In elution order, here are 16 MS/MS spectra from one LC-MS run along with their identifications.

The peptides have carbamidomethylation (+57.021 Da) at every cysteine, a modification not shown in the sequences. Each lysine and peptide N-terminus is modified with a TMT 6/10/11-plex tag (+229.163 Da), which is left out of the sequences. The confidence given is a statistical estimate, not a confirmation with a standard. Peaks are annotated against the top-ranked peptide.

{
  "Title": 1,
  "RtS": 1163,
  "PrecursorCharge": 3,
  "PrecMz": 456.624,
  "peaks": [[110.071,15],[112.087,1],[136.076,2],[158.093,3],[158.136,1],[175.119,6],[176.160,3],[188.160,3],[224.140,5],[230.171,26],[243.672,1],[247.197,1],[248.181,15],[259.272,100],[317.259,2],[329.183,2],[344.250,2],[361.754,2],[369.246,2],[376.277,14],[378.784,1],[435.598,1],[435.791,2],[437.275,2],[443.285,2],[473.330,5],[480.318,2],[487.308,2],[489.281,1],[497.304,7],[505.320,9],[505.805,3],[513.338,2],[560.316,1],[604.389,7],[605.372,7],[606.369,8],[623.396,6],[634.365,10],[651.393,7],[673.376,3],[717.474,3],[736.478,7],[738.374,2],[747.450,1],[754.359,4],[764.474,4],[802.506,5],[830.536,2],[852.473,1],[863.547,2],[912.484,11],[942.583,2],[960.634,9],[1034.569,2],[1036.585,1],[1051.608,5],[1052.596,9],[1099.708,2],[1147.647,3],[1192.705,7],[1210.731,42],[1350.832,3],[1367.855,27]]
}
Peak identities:
376.277  y1 +K
505.320  y2 +E
604.389  y3 +V
717.474  y4 +L
651.393  b3 +RQH
764.474  b4 +L
863.547  b5 +V
487.308  y2-H2O
497.304  b2-NH3
634.365  b3-NH3
747.450  b4-NH3
623.396  a3
736.478  a4
1367.855  precursor
110.071  imm(H)
112.087  imm(R-NH3)
230.171  tag ion
Peptide call: RQHLVEK [99%]
Mods: only the fixed ones; Chemical formula: C55[13C]8H108N16[15N]2O15; From protein: Thymidylate kinase (tmk, P37537)

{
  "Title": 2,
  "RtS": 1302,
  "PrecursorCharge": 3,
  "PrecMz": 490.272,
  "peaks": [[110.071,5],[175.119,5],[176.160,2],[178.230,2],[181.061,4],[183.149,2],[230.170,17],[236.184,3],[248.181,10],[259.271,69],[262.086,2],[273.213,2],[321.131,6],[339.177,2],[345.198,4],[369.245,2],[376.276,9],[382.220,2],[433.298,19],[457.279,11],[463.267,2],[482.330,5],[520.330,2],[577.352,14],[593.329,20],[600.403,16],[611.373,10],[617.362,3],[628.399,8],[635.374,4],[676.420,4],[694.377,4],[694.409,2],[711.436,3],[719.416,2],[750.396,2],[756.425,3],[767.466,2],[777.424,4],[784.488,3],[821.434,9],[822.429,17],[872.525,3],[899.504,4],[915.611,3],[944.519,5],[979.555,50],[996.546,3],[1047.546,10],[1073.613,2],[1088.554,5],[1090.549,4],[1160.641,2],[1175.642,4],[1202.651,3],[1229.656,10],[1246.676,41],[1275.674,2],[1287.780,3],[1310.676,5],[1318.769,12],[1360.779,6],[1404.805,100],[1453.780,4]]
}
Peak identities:
376.276  y1 +K
433.298  y2 +G
593.329  y3 +C
694.377  y4 +T
628.399  b3 +RLE
339.177  y4-NH3^2
482.330  b2-NH3
611.373  b3-NH3
711.436  b4-CH4SO
600.403  a3
230.170  tag ion
Peptide call: RLEM(ox)TCGK [99%]
Mods: oxidation on M4; Chemical formula: C55[13C]8H111N15[15N]2O18S2; From protein: Glycogen phosphorylase (glgP, P39123)

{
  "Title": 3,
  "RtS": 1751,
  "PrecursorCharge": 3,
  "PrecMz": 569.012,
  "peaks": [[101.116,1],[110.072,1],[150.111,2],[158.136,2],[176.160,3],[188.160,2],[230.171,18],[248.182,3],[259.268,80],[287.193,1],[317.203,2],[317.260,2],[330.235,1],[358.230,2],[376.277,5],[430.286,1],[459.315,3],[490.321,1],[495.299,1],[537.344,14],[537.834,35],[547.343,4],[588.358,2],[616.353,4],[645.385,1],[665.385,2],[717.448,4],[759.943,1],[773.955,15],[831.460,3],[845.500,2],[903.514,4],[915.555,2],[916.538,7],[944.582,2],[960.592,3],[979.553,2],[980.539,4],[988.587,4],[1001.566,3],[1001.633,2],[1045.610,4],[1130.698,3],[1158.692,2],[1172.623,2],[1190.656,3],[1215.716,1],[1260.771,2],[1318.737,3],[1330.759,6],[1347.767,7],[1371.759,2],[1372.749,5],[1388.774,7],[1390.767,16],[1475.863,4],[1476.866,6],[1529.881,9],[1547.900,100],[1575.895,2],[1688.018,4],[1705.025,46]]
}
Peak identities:
376.277  y1 +K
490.321  y2 +N
547.343  y3 +G
717.448  y5 +GL
903.514  y7 +GE
1260.771  y8 +K
287.193  b1 +G
358.230  b2 +A
988.587  b6
1045.610  b7 +G
1158.692  b8 +L
1215.716  b9 +G
665.385  b10^2 +N
330.235  a2
960.592  a6
1130.698  a8
1705.025  precursor
230.171  tag ion
Peptide call: GASKGEGLGNK [90%]
Mods: only the fixed ones; Chemical formula: C65[13C]12H132N17[15N]3O22; From protein: Ribosome-binding ATPase YchF (ychF, P37518)

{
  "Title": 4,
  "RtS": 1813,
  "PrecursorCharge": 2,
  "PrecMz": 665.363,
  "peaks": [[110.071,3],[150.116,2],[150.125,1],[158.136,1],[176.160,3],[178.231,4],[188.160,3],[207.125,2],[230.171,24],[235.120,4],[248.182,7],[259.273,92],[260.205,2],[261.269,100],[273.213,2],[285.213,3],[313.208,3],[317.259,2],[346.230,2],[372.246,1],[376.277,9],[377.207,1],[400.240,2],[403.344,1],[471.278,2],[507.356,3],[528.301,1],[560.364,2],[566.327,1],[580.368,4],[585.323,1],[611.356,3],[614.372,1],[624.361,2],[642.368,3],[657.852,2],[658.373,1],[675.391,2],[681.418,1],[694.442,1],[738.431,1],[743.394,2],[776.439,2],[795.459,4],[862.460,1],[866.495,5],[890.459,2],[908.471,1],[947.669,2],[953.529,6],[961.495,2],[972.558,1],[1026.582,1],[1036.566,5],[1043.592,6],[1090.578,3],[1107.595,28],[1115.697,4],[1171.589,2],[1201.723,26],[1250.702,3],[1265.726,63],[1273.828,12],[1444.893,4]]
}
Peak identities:
376.277  y1 +K
580.368  y3 +GF
681.418  y4 +T
738.431  y5 +G
795.459  y6 +G
866.495  y7 +A
953.529  y8 +S
377.207  b1 +M(ox)
400.240  b2-CH4SO
471.278  b3-CH4SO
528.301  b4-CH4SO
585.323  b5-CH4SO
743.394  b7-CH4SO
890.459  b8-CH4SO
230.171  tag ion
Peptide call: M(ox)SAGGTGFK [90%]
Mods: oxidation on M1; Chemical formula: C52[13C]8H98N12[15N]2O17S; From protein: Argininosuccinate lyase (argH, O34858)

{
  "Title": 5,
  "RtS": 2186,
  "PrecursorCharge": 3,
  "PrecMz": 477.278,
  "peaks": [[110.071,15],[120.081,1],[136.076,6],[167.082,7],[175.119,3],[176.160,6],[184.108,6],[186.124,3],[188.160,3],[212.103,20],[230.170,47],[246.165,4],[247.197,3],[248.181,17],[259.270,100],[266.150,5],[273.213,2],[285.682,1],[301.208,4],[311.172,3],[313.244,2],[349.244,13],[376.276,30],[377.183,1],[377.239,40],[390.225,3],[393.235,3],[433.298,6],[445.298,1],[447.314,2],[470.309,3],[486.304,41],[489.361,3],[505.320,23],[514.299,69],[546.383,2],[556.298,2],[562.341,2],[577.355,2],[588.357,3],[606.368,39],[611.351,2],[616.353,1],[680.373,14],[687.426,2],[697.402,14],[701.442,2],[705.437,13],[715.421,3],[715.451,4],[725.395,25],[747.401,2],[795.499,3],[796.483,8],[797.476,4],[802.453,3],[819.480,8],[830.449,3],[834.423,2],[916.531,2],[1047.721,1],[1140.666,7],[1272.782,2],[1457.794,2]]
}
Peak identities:
376.276  y1 +K
505.320  y2 +E
606.368  y3 +T
705.437  y4 +V
819.480  y5 +N
916.531  y6 +P
377.239  b1 +F
514.299  b2 +H
611.351  b3 +P
725.395  b4 +N
588.357  y3-H2O
687.426  y4-H2O
802.453  y5-NH3
349.244  a1
486.304  a2
697.402  a4
184.108  int(PN-CO)
212.103  int(PN)
311.172  int(PNV)
110.071  imm(H)
120.081  imm(F)
230.170  tag ion
Peptide call: FHPNVTEK [99%]
Mods: only the fixed ones; Chemical formula: C60[13C]8H106N14[15N]2O17; From protein: Cryptic catabolic NAD-specific glutamate dehydrogenase GudB (gudB, P50735)

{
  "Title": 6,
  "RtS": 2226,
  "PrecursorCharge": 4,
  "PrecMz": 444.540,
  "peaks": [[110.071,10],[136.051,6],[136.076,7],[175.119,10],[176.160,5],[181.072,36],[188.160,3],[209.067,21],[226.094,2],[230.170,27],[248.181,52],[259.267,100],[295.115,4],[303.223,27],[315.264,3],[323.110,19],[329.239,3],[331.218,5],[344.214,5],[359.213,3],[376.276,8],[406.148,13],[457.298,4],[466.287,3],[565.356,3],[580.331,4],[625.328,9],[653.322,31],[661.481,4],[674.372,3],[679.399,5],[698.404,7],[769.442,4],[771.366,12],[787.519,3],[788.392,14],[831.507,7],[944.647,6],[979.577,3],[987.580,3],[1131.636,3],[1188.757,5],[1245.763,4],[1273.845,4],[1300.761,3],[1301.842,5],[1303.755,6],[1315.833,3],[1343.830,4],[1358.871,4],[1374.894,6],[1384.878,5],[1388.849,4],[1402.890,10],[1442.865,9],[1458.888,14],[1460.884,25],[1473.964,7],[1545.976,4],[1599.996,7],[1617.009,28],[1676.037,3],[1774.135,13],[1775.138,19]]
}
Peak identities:
175.119  y1 +R
944.647  y6
359.213  b1 +E
831.507  b3 +KD
1188.757  b4 +K
1301.842  b5 +L
1402.890  b6 +T
1384.878  b6-H2O
331.218  a1
1273.845  a5
1374.894  a6
1775.138  precursor
230.170  tag ion
Peptide call: EKDKLTVVR [90%]
Mods: only the fixed ones; Chemical formula: C71[13C]12H146N17[15N]3O21; From protein: Uncharacterized protein YqeY (yqeY, P54464)

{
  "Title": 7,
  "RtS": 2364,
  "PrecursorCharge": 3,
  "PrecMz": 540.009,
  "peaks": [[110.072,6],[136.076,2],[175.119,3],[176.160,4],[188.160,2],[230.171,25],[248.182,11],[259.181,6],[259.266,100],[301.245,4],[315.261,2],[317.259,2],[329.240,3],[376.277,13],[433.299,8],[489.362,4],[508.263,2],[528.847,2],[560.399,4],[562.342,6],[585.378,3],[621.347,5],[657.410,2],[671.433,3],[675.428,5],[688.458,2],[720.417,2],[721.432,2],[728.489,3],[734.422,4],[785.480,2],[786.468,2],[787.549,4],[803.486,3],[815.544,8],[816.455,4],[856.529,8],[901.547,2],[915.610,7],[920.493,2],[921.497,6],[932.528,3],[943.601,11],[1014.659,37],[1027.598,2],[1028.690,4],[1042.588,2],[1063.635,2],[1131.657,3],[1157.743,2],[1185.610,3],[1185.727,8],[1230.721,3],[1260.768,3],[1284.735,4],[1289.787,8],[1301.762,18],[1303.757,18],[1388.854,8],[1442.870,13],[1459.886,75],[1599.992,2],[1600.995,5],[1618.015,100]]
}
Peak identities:
376.277  y1 +K
433.299  y2 +G
562.342  y3 +E
675.428  y4 +L
803.486  y5 +Q
932.528  y6 +E
1289.787  y7 +K
329.240  b1 +V
815.544  b3 +KE
943.601  b4 +Q
528.847  b5^2 +L
1185.727  b6 +E
657.410  y4-H2O
785.480  y5-H2O
301.245  a1
787.549  a3
915.610  a4
1618.015  precursor
230.171  tag ion
Peptide call: VKEQLEGK [90%]
Mods: only the fixed ones; Chemical formula: C64[13C]12H131N14[15N]3O20; From protein: Leucine--tRNA ligase (leuS, P36430)

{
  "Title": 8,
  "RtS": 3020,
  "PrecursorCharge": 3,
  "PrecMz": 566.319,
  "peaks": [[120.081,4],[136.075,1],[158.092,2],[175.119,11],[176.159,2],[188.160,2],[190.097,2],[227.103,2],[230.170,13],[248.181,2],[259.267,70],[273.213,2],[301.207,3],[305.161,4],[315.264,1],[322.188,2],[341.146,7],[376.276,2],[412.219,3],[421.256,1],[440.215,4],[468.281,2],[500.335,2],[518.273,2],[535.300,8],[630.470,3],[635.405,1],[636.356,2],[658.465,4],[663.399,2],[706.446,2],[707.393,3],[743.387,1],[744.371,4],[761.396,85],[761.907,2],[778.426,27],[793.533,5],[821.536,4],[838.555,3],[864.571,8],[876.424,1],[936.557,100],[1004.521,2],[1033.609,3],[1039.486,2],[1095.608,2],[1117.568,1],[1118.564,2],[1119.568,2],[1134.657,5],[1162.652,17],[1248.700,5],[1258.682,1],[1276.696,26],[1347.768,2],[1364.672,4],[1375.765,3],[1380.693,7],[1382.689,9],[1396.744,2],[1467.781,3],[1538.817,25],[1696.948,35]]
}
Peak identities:
175.119  y1 +R
322.188  y2 +F
421.256  y3 +V
535.300  y4 +N
761.396  y6 +PE
876.424  y7 +D
1039.486  y8 +Y
1396.744  y9 +K
301.207  b1 +A
658.465  b2 +K
821.536  b3 +Y
936.557  b4 +D
1033.609  b5 +P
1162.652  b6 +E
1276.696  b7 +N
1375.765  b8 +V
158.092  y1-NH3
305.161  y2-NH3
518.273  y4-NH3
743.387  y6-H2O
744.371  y6-NH3
1258.682  b7-H2O
273.213  a1
630.470  a2
793.533  a3
1134.657  a6
1248.700  a7
1347.768  a8
1696.948  precursor
227.103  int(PE)
341.146  int(PEN)
440.215  int(PENV)
636.356  int(KYD)
120.081  imm(F)
136.075  imm(Y)
230.170  tag ion
Peptide call: AKYDPENVFR [99%]
Mods: only the fixed ones; Chemical formula: C72[13C]8H123N17[15N]2O21; From protein: Uncharacterized FAD-linked oxidoreductase YvdP (yvdP, O06997)

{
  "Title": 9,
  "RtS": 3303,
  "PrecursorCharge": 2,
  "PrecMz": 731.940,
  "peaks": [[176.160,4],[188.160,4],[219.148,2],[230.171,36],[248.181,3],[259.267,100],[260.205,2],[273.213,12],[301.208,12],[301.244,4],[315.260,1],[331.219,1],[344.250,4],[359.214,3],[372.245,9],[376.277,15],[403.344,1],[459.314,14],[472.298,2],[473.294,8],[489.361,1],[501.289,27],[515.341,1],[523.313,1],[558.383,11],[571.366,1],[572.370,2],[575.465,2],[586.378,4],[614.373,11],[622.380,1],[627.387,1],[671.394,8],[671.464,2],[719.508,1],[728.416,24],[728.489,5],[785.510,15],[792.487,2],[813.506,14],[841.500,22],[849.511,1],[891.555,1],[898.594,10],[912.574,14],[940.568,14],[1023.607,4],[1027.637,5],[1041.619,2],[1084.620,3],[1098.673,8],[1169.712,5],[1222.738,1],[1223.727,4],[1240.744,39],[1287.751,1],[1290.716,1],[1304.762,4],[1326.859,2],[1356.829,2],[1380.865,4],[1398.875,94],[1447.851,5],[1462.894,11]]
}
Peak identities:
376.277  y1 +K
523.313  y2 +M(ox)
622.380  y3 +V
792.487  y5 +GI
849.511  y6 +G
301.208  b1 +A
372.245  b2 +A
501.289  b3 +E
614.373  b4 +L
671.394  b5 +G
728.416  b6 +G
841.500  b7 +I
940.568  b8 +V
459.314  y2-CH4SO
558.383  y3-CH4SO
671.464  y4-CH4SO
728.489  y5-CH4SO
785.510  y6-CH4SO
898.594  y7-CH4SO
1027.637  y8-CH4SO
1098.673  y9-CH4SO
1023.607  b9-CH4SO
273.213  a1
344.250  a2
473.294  a3
586.378  a4
813.506  a7
912.574  a8
230.171  tag ion
Peptide call: AAELGGIVM(ox)K [99%]
Mods: oxidation on M9; Chemical formula: C59[13C]8H117N13[15N]2O18S; From protein: Acetyl-CoA acetyltransferase (mmgA, P45855)

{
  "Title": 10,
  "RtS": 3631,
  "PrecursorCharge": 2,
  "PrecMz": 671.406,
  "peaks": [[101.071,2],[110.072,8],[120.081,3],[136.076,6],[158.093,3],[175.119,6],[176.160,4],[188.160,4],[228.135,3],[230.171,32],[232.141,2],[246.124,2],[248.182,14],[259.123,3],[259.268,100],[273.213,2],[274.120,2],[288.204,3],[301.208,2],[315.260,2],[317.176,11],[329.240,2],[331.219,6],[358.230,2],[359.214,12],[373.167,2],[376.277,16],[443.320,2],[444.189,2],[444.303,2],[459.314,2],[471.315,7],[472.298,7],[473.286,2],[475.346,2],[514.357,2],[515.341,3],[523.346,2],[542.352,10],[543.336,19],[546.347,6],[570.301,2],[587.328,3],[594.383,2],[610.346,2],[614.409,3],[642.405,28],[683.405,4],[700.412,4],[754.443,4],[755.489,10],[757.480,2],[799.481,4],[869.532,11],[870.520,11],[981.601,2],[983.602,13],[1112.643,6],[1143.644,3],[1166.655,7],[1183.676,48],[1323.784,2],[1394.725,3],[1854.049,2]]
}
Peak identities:
175.119  y1 +R
232.141  y2 +G
473.286  y4 +LQ
587.328  y5 +N
700.412  y6 +I
799.481  y7 +V
870.520  y8 +A
983.602  y9 +L
359.214  b1 +E
472.298  b2 +L
543.336  b3 +A
642.405  b4 +V
755.489  b5 +I
869.532  b6 +N
158.093  y1-NH3
570.301  y5-NH3
331.219  a1
444.303  a2
515.341  a3
614.409  a4
101.071  imm(Q)
230.171  tag ion
Peptide call: ELAVINLQGR [99%]
Mods: only the fixed ones; Chemical formula: C56[13C]4H105N16[15N]O17; From protein: 2',3'-cyclic-nucleotide 2'-phosphodiesterase (ymdB, O31775)

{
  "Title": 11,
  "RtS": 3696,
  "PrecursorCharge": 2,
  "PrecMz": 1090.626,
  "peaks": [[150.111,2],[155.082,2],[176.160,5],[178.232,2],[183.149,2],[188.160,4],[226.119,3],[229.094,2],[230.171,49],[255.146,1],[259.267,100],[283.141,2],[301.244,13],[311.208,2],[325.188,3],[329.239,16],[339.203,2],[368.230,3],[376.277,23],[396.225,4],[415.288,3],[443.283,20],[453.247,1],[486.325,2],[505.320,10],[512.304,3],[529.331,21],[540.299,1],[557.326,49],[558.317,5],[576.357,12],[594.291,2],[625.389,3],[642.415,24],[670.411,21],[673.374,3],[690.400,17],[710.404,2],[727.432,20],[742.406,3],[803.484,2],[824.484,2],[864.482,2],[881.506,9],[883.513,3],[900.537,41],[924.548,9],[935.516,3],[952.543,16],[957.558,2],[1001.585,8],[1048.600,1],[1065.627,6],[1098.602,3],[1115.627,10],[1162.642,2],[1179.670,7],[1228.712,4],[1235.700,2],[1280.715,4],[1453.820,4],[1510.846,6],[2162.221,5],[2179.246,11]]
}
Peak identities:
376.277  y1 +K
505.320  y2 +E
576.357  y3 +A
690.400  y4 +N
803.484  y5 +I
900.537  y6 +P
1001.585  y7 +T
1115.627  y8 +N
558.317  y8^2
1228.712  y9 +I
1453.820  y12 +PGA
1510.846  y13 +G
329.239  b1 +V
443.283  b2 +N
557.326  b3 +N
670.411  b4 +I
727.432  b5 +G
824.484  b6 +P
881.506  b7 +G
952.543  b8 +A
1065.627  b9 +I
1179.670  b10 +N
1280.715  b11 +T
673.374  y4-NH3
883.513  y6-NH3
1098.602  y8-NH3
540.299  b3-NH3
710.404  b5-NH3
864.482  b7-NH3
935.516  b8-NH3
1048.600  b9-NH3
1162.642  b10-NH3
301.244  a1
415.288  a2
529.331  a3
642.415  a4
924.548  a8
155.082  int(GP)
226.119  int(PGA)
229.094  int(NN)
283.141  int(GPGA)
325.188  int(PIN)
339.203  int(PGAI)
396.225  int(PINA)
453.247  int(PGAIN)
230.171  tag ion
Peptide call: VNNIGPGAINTPINAEK [99%]
Mods: only the fixed ones; Chemical formula: C90[13C]8H164N24[15N]2O29; From protein: Glucose 1-dehydrogenase (gdh, P12310)

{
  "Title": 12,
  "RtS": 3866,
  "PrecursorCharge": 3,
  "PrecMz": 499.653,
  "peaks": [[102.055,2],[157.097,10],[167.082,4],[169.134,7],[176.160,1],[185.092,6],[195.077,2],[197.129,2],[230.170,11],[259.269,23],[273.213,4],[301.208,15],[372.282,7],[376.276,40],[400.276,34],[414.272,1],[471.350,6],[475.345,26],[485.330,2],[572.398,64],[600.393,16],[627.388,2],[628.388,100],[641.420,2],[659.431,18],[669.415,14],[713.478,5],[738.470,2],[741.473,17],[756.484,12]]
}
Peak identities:
376.276  y1 +K
475.345  y2 +V
572.398  y3 +P
659.431  y4 +S
756.484  y5 +P
301.208  b1 +A
400.276  b2 +V
628.388  b4 +VE
741.473  b5 +I
641.420  y4-H2O
738.470  y5-H2O
273.213  a1
372.282  a2
471.350  a3
600.393  a4
713.478  a5
157.097  int(PS-CO)
167.082  int(PS-H2O)
169.134  int(PV-CO)
185.092  int(PS)
197.129  int(PV)
102.055  imm(E)
230.170  tag ion
Peptide call: AVVEIPSPVK [99%]
Mods: only the fixed ones; Chemical formula: C64[13C]8H123N13[15N]2O18; From protein: Dihydrolipoyllysine-residue acetyltransferase component of pyruvate dehydrogenase complex (pdhC, P21883)

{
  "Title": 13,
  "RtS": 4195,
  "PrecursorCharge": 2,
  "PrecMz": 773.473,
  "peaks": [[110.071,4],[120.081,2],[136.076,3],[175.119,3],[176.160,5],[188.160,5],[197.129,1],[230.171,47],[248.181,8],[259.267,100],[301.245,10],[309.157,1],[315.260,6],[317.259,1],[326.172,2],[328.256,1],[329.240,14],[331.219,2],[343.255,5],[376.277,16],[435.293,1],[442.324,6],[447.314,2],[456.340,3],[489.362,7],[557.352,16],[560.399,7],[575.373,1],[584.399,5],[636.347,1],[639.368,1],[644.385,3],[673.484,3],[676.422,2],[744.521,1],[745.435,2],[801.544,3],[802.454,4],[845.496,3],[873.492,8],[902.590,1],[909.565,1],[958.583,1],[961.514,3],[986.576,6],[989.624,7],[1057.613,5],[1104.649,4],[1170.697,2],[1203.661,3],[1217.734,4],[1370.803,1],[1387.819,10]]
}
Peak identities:
376.277  y1 +K
1104.649  y8
1217.734  y9 +L
329.240  b1 +V
442.324  b2 +L
1170.697  b9
802.454  y5-NH3
301.245  a1
230.171  tag ion
Peptide call: VLVEGVNMVK [90%]
Mods: only the fixed ones; Chemical formula: C64[13C]8H126N14[15N]2O18S; From protein: Large ribosomal subunit protein uL24 (rplX, P0CI78)

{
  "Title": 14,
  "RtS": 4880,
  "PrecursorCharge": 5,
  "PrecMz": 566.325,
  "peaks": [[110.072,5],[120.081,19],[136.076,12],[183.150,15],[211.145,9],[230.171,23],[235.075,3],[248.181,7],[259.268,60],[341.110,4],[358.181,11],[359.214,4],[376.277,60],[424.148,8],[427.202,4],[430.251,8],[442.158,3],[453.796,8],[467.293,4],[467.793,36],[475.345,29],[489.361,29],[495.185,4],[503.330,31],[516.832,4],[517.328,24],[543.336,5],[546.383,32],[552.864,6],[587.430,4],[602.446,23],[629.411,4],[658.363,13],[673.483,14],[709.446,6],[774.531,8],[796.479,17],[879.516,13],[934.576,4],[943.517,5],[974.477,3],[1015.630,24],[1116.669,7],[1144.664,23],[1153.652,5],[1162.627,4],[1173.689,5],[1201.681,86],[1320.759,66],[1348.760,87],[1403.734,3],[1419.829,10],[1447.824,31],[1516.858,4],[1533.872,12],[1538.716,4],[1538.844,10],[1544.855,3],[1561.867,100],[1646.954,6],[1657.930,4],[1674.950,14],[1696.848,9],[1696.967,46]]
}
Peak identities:
376.277  y1 +K
475.345  y2 +V
546.383  y3 +A
709.446  y4 +Y
796.479  y5 +S
943.517  y6 +M(ox)
1153.652  y8 +PI
359.214  b1 +E
430.251  b2 +A
543.336  b3 +L
658.363  b4 +D
1015.630  b5 +K
1144.664  b6 +E
1201.681  b7 +G
1348.760  b8 +F
1447.824  b9 +V
1561.867  b10 +N
1674.950  b11 +I
879.516  y6-CH4SO
1657.930  b11-NH3
1116.669  a6
1173.689  a7
1320.759  a8
1419.829  a9
1533.872  a10
1646.954  a11
183.150  int(IP-CO)
211.145  int(IP)
235.075  int(M(ox)S)
358.181  int(PIM(ox))
120.081  imm(F)
136.076  imm(Y)
230.171  tag ion
Peptide call: EALDKEGFVNIPIM(ox)SYAVK [99%]
Mods: oxidation on M14; Chemical formula: C121[13C]12H214N25[15N]3O36S; From protein: Delta-aminolevulinic acid dehydratase (hemB, P30950)

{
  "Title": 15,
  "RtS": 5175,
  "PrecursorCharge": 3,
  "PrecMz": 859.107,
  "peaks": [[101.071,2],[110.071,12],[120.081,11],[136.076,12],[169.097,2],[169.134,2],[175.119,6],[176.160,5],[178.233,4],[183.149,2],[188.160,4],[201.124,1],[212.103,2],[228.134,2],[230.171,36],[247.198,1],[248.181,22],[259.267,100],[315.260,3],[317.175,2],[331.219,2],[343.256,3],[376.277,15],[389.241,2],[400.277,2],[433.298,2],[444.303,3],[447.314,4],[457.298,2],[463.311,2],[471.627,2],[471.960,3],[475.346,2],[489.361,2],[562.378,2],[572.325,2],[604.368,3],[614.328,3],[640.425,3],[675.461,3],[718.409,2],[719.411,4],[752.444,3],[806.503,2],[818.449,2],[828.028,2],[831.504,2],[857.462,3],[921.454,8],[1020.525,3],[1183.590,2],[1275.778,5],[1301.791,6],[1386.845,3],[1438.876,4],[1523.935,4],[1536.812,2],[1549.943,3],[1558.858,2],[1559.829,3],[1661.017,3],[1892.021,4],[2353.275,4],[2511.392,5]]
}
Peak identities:
376.277  y1 +K
463.311  y2 +S
562.378  y3 +V
675.461  y4 +I
806.503  y5 +M
457.298  b2 +QV
572.325  b3 +D
921.454  b6 +FSD
1020.525  b7 +V
1183.590  b8 +Y
101.071  imm(Q)
110.071  imm(H)
120.081  imm(F)
136.076  imm(Y)
230.171  tag ion
Peptide call: QVDFSDVYYTANHMIVSK [90%]
Mods: only the fixed ones; Chemical formula: C111[13C]8H181N25[15N]2O34S; From protein: Arginine-binding extracellular protein ArtP (artP, P54535)

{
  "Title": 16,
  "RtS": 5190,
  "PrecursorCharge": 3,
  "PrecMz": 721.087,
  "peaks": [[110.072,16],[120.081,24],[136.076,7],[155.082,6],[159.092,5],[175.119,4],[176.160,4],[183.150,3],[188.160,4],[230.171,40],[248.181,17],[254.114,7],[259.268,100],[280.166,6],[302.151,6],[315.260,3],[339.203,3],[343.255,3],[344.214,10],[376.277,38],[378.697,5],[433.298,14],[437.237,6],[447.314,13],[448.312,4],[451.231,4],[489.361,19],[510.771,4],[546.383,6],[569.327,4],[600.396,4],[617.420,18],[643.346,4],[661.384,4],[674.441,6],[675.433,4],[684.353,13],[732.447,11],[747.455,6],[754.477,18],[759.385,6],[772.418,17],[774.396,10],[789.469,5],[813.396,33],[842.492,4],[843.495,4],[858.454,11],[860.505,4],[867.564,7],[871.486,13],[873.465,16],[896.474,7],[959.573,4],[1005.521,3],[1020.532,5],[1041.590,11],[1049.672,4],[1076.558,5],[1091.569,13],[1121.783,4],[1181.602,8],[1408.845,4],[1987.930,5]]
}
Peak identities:
376.277  y1 +K
489.361  y2 +L
617.420  y3 +Q
754.477  y4 +H
867.564  y5 +L
344.214  b1 +N
569.327  b3 +PQ
684.353  b4 +D
813.396  b5 +E
1181.602  b9
600.396  y3-NH3
1005.521  b7-H2O
110.072  imm(H)
230.171  tag ion
Peptide call: NPQDEPLSAILHQLK [99%]
Mods: only the fixed ones; Chemical formula: C91[13C]8H163N23[15N]2O28; From protein: Bifunctional non-homologous end joining protein LigD (ligd, O34398)

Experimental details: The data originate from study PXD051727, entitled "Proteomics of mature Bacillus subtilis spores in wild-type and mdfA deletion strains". Species of origin: Bacillus subtilis PY79. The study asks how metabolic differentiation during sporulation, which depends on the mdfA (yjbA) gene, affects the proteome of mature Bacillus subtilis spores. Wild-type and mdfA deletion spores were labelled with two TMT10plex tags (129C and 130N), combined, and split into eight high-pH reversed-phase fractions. Conditions of this sample: strain: PY79; material: mature spores; extract: high pH reversed-phase peptide fraction; fraction: 5. Protease used: trypsin. Source instrument: Orbitrap Fusion.